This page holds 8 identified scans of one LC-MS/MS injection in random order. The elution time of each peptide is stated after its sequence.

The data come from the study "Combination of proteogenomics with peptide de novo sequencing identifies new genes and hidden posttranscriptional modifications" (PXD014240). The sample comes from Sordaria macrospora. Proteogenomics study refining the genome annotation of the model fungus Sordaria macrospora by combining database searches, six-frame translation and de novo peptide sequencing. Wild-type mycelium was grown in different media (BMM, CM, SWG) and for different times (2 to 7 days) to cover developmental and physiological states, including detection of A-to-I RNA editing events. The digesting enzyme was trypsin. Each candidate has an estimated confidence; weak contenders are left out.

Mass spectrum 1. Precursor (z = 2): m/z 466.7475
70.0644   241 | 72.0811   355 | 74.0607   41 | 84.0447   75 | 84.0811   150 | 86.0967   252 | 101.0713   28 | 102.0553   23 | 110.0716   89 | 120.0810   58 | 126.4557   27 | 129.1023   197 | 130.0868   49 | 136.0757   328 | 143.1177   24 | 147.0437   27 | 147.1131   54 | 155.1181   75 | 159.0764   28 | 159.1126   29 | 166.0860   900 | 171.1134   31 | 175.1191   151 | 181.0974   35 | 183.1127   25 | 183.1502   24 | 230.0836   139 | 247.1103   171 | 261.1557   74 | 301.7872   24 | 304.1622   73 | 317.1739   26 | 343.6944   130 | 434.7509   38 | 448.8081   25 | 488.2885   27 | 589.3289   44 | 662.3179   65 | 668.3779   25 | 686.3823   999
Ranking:
1. VM(+15.99)PTAIER (confident)
Assigned peaks:
70.0644  imm(P)
72.0811  imm(V)
74.0607  imm(T)
84.0447  imm(E-18)
86.0967  imm(L/I)
102.0553  imm(E)
175.1191  y1
183.1127  b2-64
247.1103  b2
304.1622  y2
343.6944  y6^2+
434.7509  parent-64^2+
488.2885  y4
589.3289  y5
668.3779  y6-18
686.3823  y6
tR = 14.5 min

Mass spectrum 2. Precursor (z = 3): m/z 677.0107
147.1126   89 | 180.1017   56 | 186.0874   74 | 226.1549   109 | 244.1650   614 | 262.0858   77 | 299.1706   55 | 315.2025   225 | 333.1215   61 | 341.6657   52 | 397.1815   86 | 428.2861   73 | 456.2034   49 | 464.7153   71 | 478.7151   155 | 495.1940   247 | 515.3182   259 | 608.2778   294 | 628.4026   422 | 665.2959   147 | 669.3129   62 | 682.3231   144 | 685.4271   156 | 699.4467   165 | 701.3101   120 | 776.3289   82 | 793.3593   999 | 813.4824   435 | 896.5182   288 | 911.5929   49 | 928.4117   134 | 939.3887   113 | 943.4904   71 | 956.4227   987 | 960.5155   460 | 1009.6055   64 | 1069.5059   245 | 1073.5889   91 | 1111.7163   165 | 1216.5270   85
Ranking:
1. DGNHALGQYLM(+15.99)NALSLAPK (confident)
Assigned peaks:
147.1126  y1
186.0874  int(GQ)
226.1549  y2-18
244.1650  y2
262.0858  int(M(+15.99)N)
299.1706  int(LGQ)
315.2025  y3
333.1215  int(M(+15.99)NA)
397.1815  b8^2+
428.2861  y4
478.7151  b9^2+
495.1940  b5
515.3182  y5
608.2778  b6
628.4026  y6
665.2959  b7
701.3101  b13^2+
776.3289  b8-17
793.3593  b8
813.4824  y8
896.5182  y9-64
939.3887  b9-17
943.4904  y9-17
956.4227  b9
960.5155  y9
1009.6055  y10-64
1069.5059  b10
tR = 77.3 min

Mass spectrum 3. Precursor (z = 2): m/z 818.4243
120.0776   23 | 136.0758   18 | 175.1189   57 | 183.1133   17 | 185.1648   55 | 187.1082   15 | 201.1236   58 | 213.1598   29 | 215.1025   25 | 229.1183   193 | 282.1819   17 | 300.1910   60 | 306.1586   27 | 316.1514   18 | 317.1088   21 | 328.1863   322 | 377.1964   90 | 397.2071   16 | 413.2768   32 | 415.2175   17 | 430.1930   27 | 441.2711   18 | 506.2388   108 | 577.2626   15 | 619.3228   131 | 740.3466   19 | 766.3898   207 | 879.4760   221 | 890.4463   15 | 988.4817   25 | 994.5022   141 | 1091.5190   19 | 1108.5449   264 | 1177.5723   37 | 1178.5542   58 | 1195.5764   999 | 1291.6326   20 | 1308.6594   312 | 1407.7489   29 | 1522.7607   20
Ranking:
1. LDVISNDLFIEAMR (confident)
Assigned peaks:
175.1189  y1
185.1648  int(VI-28)
187.1082  int(DV-28)
201.1236  a2
213.1598  int(VI)
215.1025  int(DV)
229.1183  b2
300.1910  a3
306.1586  y2
317.1088  int(SND)
328.1863  b3
377.1964  y3
413.2768  a4
415.2175  int(DVIS)
430.1930  int(ISND)
441.2711  b4
506.2388  y4
619.3228  y5
740.3466  b7-17
766.3898  y6
879.4760  y7
994.5022  y8
1091.5190  y9-17
1108.5449  y9
1177.5723  y10-18
1178.5542  y10-17
1195.5764  y10
1291.6326  y11-17
1308.6594  y11
1522.7607  y13
tR = 87.2 min

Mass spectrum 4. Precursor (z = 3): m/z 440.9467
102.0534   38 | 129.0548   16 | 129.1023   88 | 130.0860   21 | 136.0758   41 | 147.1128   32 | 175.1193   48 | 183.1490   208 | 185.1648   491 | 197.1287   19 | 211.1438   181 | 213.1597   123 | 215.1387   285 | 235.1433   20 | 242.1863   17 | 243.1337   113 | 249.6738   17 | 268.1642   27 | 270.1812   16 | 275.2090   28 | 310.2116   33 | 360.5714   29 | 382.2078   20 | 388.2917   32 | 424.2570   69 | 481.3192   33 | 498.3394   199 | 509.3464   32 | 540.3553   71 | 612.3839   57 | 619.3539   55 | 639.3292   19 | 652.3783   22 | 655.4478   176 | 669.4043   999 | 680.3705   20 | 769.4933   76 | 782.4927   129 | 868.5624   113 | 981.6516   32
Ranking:
1. LEPLVNPGLLKK (confident)
Assigned peaks:
129.1023  y1-18
130.0860  y1-17
147.1128  y1
215.1387  a2
243.1337  b2
268.1642  int(PGL)
275.2090  y2
310.2116  int(PLV)
382.2078  int(NPGL)
388.2917  y3
424.2570  int(PLVN)
509.3464  int(PGLLK)
655.4478  y6
769.4933  y7
868.5624  y8
981.6516  y9
tR = 47.1 min

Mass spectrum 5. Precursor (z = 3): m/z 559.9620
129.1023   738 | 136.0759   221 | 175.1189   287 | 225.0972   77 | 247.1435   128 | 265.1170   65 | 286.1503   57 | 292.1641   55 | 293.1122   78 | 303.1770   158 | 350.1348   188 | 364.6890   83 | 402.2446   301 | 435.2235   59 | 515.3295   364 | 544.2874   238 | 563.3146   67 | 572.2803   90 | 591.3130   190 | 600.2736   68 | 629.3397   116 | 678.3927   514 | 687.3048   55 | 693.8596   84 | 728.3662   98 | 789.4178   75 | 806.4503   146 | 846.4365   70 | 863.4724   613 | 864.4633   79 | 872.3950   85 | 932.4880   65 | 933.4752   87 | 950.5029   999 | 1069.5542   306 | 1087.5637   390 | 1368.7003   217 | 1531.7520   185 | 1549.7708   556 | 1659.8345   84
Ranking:
1. KYEGIHSGQYLVQR (confident)
Assigned peaks:
136.0759  imm(Y)
175.1189  y1
225.0972  int(HS)
265.1170  int(YE-28)
286.1503  y2-17
292.1641  b2
293.1122  int(YE)
303.1770  y2
350.1348  int(YEG)
364.6890  b6^2+
402.2446  y3
515.3295  y4
544.2874  y9^2+
563.3146  a5
591.3130  b5
629.3397  y11^2+
678.3927  y5
693.8596  y12^2+
728.3662  b6
789.4178  y6-17
806.4503  y6
863.4724  y7
932.4880  y8-18
933.4752  y8-17
950.5029  y8
1069.5542  y9-18
1087.5637  y9
1368.7003  y12-18
1531.7520  y13-18
1549.7708  y13
tR = 20.1 min

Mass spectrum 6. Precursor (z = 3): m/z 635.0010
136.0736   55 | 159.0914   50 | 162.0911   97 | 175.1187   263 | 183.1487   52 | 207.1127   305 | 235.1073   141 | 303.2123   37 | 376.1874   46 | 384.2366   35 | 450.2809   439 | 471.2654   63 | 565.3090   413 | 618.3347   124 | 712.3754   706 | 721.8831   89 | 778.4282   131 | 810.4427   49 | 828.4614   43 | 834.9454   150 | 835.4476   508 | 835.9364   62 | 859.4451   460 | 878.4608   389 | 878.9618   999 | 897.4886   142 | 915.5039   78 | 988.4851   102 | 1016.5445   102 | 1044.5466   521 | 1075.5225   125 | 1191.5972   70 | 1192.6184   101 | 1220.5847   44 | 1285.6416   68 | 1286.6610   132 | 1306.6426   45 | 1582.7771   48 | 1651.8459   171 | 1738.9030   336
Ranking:
1. FSNLRPLSEFFDFKR (confident)
Assigned peaks:
175.1187  y1
207.1127  a2
235.1073  b2
303.2123  y2
384.2366  int(NLR)
450.2809  y3
471.2654  int(SNLR)
565.3090  y4
618.3347  b5
712.3754  y5
834.9454  y13^2+
859.4451  y6
878.4608  y14^2+
897.4886  b8-18
915.5039  b8
988.4851  y7
1016.5445  a9
1044.5466  b9
1075.5225  y8
1582.7771  b13-18
1651.8459  y13-17
1738.9030  y14-17
tR = 66.5 min

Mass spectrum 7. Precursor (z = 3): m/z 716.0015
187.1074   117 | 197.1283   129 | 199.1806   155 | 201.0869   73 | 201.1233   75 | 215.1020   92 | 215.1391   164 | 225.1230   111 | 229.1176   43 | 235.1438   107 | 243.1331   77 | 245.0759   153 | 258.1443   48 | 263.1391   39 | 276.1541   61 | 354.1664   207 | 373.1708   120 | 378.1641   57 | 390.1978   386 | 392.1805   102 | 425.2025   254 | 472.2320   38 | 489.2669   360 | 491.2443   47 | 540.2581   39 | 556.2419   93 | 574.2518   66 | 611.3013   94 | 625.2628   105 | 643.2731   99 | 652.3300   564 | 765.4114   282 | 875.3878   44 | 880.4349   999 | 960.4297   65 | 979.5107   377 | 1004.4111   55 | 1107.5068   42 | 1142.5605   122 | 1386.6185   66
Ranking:
1. ELEAMSVDEYVDLYVNEK (confident)
Assigned peaks:
187.1074  int(SV)
201.0869  int(EA)
201.1233  int(DL-28)
215.1020  int(VD)
215.1391  a2
225.1230  b2-18
229.1176  int(DL)
235.1438  int(YV-28)
243.1331  b2
245.0759  int(DE)
258.1443  y2-18
263.1391  int(YV)
276.1541  y2
354.1664  b3-18
373.1708  y3-17
378.1641  int(YVD)
390.1978  y3
392.1805  int(EYV)
425.2025  b4-18
472.2320  y4-17
489.2669  y4
556.2419  b5-18
574.2518  b5
643.2731  b6-18
652.3300  y5
765.4114  y6
875.3878  b8
880.4349  y7
979.5107  y8
1004.4111  b9
1142.5605  y9
1386.6185  y11
tR = 83.5 min

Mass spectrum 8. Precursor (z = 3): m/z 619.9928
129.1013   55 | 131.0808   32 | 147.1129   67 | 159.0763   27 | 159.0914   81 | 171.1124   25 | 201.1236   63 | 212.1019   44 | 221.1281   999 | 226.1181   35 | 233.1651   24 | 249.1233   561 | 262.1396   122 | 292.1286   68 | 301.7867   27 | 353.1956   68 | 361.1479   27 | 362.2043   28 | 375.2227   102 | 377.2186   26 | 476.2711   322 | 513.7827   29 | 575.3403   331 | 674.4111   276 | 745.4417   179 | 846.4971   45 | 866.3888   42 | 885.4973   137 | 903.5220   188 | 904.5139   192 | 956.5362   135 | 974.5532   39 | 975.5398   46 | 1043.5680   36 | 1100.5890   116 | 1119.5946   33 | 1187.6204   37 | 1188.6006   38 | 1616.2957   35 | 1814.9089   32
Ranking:
1. TFISGFSGSAGTAVVTLDK (confident)
Assigned peaks:
129.1013  y1-18
131.0808  int(SA-28)
147.1129  y1
159.0763  int(SA)
171.1124  int(AV)
201.1236  int(IS)
221.1281  a2
249.1233  b2
262.1396  y2
292.1286  int(SGF)
362.2043  b3
375.2227  y3
476.2711  y4
575.3403  y5
674.4111  y6
745.4417  y7
846.4971  y8
885.4973  y9-18
903.5220  y9
956.5362  y10-18
974.5532  y10
1043.5680  y11-18
1100.5890  y12-18
1187.6204  y13-18
1188.6006  y13-17
tR = 68.1 min